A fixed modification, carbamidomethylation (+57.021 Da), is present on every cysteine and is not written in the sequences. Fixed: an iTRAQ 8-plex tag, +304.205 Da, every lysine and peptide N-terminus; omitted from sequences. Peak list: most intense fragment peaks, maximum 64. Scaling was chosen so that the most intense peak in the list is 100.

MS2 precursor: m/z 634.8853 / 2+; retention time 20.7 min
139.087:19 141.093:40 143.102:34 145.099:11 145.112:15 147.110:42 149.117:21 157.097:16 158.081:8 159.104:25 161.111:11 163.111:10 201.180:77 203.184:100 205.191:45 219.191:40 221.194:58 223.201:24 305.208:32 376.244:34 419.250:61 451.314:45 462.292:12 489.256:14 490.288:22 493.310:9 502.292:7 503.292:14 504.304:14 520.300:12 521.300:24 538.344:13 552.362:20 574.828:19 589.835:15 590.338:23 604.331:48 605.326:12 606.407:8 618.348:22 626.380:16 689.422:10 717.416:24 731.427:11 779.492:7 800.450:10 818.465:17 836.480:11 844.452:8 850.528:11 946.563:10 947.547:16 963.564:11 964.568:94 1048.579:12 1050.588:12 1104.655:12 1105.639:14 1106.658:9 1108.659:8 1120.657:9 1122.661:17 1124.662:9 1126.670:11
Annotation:
  419.250 b2
  451.314 y1
  462.292 a3
  490.288 b3
  552.362 y2
  626.380 precursor-NH3(2+)
  689.422 a6
  717.416 b6
  779.492 y5
  800.450 b7-H2O
  818.465 b7
  850.528 y6
Top hit: GGAGIGTK
Chance of being right: 55%

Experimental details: Sample origin: Sus scrofa domesticus. Sample details: run type: fraction series; strain: Duroc x Landrace x Large White crossbred; material: longissimus dorsi skeletal muscle; multiplexed diets: control (1.31% lysine), lysine deficiency (0.83% lysine), lysine rescue, pooled reference; fraction: 12. Protease used: trypsin. The fragmentation method was HCD, and the measurements were made on Orbitrap Fusion.